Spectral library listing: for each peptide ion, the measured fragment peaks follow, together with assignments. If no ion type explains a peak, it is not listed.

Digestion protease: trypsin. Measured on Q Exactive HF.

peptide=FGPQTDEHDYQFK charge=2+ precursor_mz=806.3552
mz 1182.504 intensity 40 "y9"
mz 1081.467 intensity 26 "y8"
mz 966.421 intensity 24 "y7"
mz 837.389 intensity 14 "y6"
mz 733.312 intensity 9 "b12 2+"
mz 704.313 intensity 36 "y11 2+"
mz 647.271 intensity 14 "y10-NH3 2+"
mz 585.304 intensity 31 "y4"
mz 405.211 intensity 12 "y3-NH3"
mz 294.181 intensity 44 "y2"
mz 226.118 intensity 57 "internal PQ"
mz 155.081 intensity 11 "internal GP"
mz 147.112 intensity 61 "y1"
mz 136.075 intensity 44 "imm(Y)"
mz 130.086 intensity 38 "y1-NH3"
mz 129.102 intensity 100 "y1-H2O"
mz 120.081 intensity 76 "imm(F)"
Confidence: near certain

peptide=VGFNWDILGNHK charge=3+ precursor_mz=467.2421
mz 982.507 intensity 9 "y8"
mz 796.430 intensity 26 "y7"
mz 779.402 intensity 8 "y7-NH3"
mz 681.403 intensity 20 "y6"
mz 568.319 intensity 40 "y5"
mz 551.294 intensity 10 "y5-NH3"
mz 455.235 intensity 35 "y4"
mz 438.208 intensity 14 "y4-NH3"
mz 422.212 intensity 9 "internal LGNH"
mz 416.155 intensity 15 "internal NWD"
mz 398.215 intensity 8 "y3"
mz 319.140 intensity 14 "internal GFN"
mz 309.131 intensity 10 "internal GNH"
mz 302.111 intensity 10 "internal WD"
mz 301.128 intensity 14 "internal NW"
mz 284.171 intensity 22 "y2"
mz 273.134 intensity 18 "internal NW-CO"
mz 266.161 intensity 15 "y2-H2O"
mz 262.118 intensity 19 "internal FN"
mz 252.107 intensity 6 "internal NH"
mz 205.097 intensity 22 "internal GF"
mz 177.102 intensity 47 "internal GF-CO"
mz 159.092 intensity 31 "imm(W)"
mz 157.097 intensity 12 "b2"
mz 147.113 intensity 11 "y1"
mz 130.086 intensity 8 "y1-NH3"
mz 129.102 intensity 25 "a2"
mz 120.081 intensity 100 "imm(F)"
mz 110.071 intensity 34 "imm(H)"
Confidence: near certain

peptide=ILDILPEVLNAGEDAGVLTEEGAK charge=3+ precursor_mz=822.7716
mz 1460.678 intensity 10 "y15"
mz 1346.645 intensity 11 "y14"
mz 1275.606 intensity 27 "y13"
mz 1089.540 intensity 26 "y11"
mz 974.513 intensity 23 "y10"
mz 903.475 intensity 55 "y9"
mz 846.454 intensity 21 "y8"
mz 747.387 intensity 72 "y7"
mz 634.302 intensity 46 "y6"
mz 624.335 intensity 17 "internal PEVLNA"
mz 568.372 intensity 18 "b5"
mz 553.295 intensity 15 "internal PEVLN"
mz 540.374 intensity 10 "a5"
mz 533.256 intensity 22 "y5"
mz 455.285 intensity 56 "b4"
mz 439.254 intensity 23 "internal DILP"
mz 427.290 intensity 25 "a4"
mz 404.214 intensity 23 "y4"
mz 386.204 intensity 10 "y4-H2O"
mz 342.202 intensity 100 "b3"
mz 326.170 intensity 44 "internal PEV"
mz 275.171 intensity 29 "y3"
mz 229.117 intensity 18 "internal LD"
mz 228.133 intensity 13 "internal LN"
mz 227.175 intensity 37 "b2"
mz 227.102 intensity 37 "internal PE"
mz 215.139 intensity 12 "internal LT"
mz 201.123 intensity 18 "y2-NH3"
mz 199.180 intensity 39 "a2"
mz 187.144 intensity 27 "internal LT-CO"
mz 187.071 intensity 9 "internal GE"
Confidence: near certain